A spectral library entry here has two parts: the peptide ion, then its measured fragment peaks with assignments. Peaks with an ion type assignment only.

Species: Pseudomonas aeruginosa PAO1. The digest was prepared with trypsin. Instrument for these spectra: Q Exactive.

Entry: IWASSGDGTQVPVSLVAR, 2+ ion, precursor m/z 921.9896
159.091=61 "imm W",175.118=92 "y1",246.155=71 "y2",272.175=345 "a2"
284.160=69 "int PVS",300.170=549 "b2",741.457=1000 "y7",840.531=155 "y8"
913.457=111 "p-NH3^2",968.577=126 "y9",1126.649=159 "y11",1298.698=137 "y13"
1472.759=431 "y15"
Posterior probability: 99%

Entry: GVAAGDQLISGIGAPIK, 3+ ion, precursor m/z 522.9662
157.097=413 "b2",171.113=33 "int VA",173.056=47 "int GD",183.113=87 "int IS-H2O"
183.149=250 "int PI-CO",201.123=30 "int IS",211.144=166 "int PI",226.118=76 "int GAP"
228.134=279 "b3",242.150=65 "int QL",244.092=160 "int DQ",258.144=36 "int ISG"
260.197=74 "y2",271.176=44 "a4",299.171=90 "b4",301.113=158 "int GDQ"
315.129=132 "int AAGD",339.203=38 "int IGAP",339.237=43 "y3-H2O",357.177=45 "int DQL"
357.249=1000 "y3",372.149=87 "int AGDQ",414.197=80 "int GDQL",428.287=101 "y4"
453.205=51 "b6-H2O",471.218=64 "b6",485.307=509 "y5",581.266=80 "b7-H2O"
598.392=122 "y6",599.278=131 "b7",655.412=298 "y7",684.363=36 "a8"
694.351=76 "b8-H2O",712.358=148 "b8",724.434=35 "y8-H2O",742.444=973 "y8"
855.528=259 "y9",968.616=90 "y10"
Posterior probability: 99%

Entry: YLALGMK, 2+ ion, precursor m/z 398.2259
242.150=438 "int ALG",249.159=1000 "a2",277.154=100 "b2",278.152=148 "y2"
335.174=619 "y3",448.258=142 "y4",519.294=924 "y5",632.378=271 "y6"
Posterior probability: 99%

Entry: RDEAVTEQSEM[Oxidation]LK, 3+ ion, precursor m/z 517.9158
260.197=107 "y2",327.664=81 "b6-H2O^2",336.671=92 "b6^2",343.232=59 "y3-CH4SO"
364.117=78 "int SEM[Oxidation]",373.182=45 "a3",401.177=357 "b3",407.233=193 "y3"
444.220=147 "a4",472.215=1000 "b4",536.279=122 "y4",543.288=521 "a5"
559.307=230 "y5-CH4SO",571.283=774 "b5",623.304=380 "y5",644.334=113 "a6"
654.320=399 "b6-H2O",672.329=249 "b6",687.369=119 "y6-CH4SO",733.355=86 "y6-H2O"
734.332=169 "y6-NH3",751.362=162 "y6",773.381=150 "a7",801.378=148 "b7"
816.407=48 "y7-CH4SO",880.416=93 "y7",981.454=79 "y8"
Posterior probability: 99%